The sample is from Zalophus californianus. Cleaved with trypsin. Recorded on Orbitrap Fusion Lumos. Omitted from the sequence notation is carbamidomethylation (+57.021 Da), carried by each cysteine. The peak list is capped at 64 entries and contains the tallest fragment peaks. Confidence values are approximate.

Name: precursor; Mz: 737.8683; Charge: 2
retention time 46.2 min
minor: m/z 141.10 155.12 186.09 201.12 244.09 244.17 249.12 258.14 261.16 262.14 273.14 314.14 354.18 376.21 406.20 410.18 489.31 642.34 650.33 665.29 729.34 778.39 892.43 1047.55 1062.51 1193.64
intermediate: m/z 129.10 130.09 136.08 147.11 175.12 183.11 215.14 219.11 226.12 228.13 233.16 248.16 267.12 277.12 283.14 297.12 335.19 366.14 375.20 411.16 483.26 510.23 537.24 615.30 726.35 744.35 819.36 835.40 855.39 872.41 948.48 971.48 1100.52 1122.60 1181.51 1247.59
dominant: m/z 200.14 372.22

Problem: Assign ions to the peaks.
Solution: y1 147.11, y3 372.22, y5 615.30, y6 744.35, y7 872.41, y8 971.48, y9 1100.52, y10 1247.59, b2 228.13, b3 375.20, y1-H2O 129.10, y1-NH3 130.09, y2-NH3 258.14, y4-H2O 483.26, y7-NH3 855.39, a2 200.14, precursor-NH3++ 729.34

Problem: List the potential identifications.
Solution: NLFEVQENEPQK (0.99)